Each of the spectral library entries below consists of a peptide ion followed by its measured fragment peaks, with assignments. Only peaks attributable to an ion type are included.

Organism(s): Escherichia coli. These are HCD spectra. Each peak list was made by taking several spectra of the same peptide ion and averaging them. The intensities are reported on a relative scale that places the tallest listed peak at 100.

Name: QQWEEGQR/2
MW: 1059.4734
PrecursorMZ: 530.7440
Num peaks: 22
158.0925 10 y1-NH3
159.0917 80 imm(W)
175.1191 46 y1
186.0876 6 int(GQ)
239.1139 43 b2-H2O
240.0970 23 b2-NH3
257.1246 10 b2
343.1719 7 y3-NH3
360.1990 58 y3
394.1730 10 y6-NH3²⁺
426.1768 11 b3-NH3
457.7102 7 y7-H2O²⁺
471.2307 10 y4-H2O
472.2198 6 y4-NH3
489.2418 65 y4
521.7391 55 precursor-H2O²⁺
554.2366 6 b4-H2O
600.2746 19 y5-H2O
601.2683 7 y5-H2O M+1
618.2842 64 y5
804.3639 100 y6
915.3982 7 y7-NH3
Confidence: secure, 99%